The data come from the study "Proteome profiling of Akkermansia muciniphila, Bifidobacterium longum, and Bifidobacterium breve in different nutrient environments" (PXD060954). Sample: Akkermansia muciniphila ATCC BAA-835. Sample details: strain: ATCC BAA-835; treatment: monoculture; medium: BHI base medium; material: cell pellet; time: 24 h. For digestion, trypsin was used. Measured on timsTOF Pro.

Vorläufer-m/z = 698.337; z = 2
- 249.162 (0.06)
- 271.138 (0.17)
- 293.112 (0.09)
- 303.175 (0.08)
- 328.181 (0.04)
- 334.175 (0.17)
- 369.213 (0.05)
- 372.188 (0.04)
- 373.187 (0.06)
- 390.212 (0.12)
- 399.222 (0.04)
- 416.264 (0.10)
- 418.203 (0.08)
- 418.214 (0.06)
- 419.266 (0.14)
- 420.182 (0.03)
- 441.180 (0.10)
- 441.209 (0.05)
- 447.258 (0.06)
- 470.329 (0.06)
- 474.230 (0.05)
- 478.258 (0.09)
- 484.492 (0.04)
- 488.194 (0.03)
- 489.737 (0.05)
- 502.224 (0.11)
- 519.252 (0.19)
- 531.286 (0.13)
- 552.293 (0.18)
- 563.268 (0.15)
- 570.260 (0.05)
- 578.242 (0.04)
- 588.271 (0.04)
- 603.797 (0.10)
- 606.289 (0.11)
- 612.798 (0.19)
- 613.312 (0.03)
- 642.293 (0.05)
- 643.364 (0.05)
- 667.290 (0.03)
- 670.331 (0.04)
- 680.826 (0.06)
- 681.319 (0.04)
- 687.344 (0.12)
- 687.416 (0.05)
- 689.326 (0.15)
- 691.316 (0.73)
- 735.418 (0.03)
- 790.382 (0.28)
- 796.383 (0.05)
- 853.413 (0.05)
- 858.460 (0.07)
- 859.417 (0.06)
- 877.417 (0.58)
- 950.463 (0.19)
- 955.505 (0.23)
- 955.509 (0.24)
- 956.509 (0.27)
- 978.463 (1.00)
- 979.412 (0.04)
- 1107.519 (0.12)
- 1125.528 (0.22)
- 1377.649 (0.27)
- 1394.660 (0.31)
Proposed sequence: GNVFTSVC(+57.02)DIAGR
Certainty: 0.99
Mods: carbamidomethylation on C8
Calculated mass: 1394.6612 Da
Cleavages seen: 9 of 12
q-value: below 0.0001
Observed mass: 1394.659 Da
Fragment annotation: 271.138 -> b3; 303.175 -> y3; 390.212 -> a4; 416.264 -> y4; 418.203 -> b4; 489.737 -> y9^2; 502.224 -> b5-NH3; 519.252 -> b5; 531.286 -> y5; 563.268 -> y10^2; 588.271 -> b6-H2O; 603.797 -> y11-H2O^2; 606.289 -> b6; 612.798 -> y11^2; 687.344 -> b7-H2O; 689.326 -> parent-H2O^2; 691.316 -> y6; 790.382 -> y7; 859.417 -> y8-H2O; 877.417 -> y8; 978.463 -> y9; 1107.519 -> y10-H2O; 1125.528 -> y10